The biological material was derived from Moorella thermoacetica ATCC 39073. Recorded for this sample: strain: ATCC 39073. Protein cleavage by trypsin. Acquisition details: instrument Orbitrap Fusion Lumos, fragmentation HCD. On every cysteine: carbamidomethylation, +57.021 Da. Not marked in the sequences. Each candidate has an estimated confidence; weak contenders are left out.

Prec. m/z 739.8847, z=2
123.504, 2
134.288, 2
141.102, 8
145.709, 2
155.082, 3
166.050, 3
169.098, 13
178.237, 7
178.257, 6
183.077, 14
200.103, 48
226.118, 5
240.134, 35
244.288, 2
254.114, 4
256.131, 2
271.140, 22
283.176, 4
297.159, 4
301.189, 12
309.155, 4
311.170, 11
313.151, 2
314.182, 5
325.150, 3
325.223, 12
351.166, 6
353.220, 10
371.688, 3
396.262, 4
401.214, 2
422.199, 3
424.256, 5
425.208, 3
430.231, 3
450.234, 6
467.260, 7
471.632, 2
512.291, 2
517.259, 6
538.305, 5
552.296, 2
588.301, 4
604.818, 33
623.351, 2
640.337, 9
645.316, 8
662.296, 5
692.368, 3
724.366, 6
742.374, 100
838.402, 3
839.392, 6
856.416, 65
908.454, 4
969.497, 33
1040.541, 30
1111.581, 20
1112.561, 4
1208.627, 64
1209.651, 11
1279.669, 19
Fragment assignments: y3 +GPK (301.189); y4 +E (430.231); y5 +S (517.259); y6 +A (588.301); y7 +G (645.316); y8 +P (742.374); y8(2+) (371.688); y9 +N (856.416); y10 +I (969.497); y11 +A (1040.541); y12 +A (1111.581); y13 +P (1208.627); y13(2+) (604.818); y14 +A (1279.669); y14(2+) (640.337); b2 +AQ (200.103); b3 +A (271.140); b7 (623.351); y3-H2O (283.176); y8-H2O (724.366); y9-H2O (838.402); y9-NH3 (839.392); b2-NH3 (183.077); b3-NH3 (254.114); b4-NH3 (351.166); b5-NH3 (422.199); int. AP-CO (141.102); int. PG (155.082); int. AP (169.098); int. PGA (226.118); int. APA (240.134); int. QAP (297.159); int. APAA (311.170); int. PGAS (313.151); int. PAAI (353.220); int. PAAIN (467.260)
Suggested sequence: AQAPAAINPGASEGPK [99%]
Molecular formula: C63H103N19O22
Precursor error: +1.6 ppm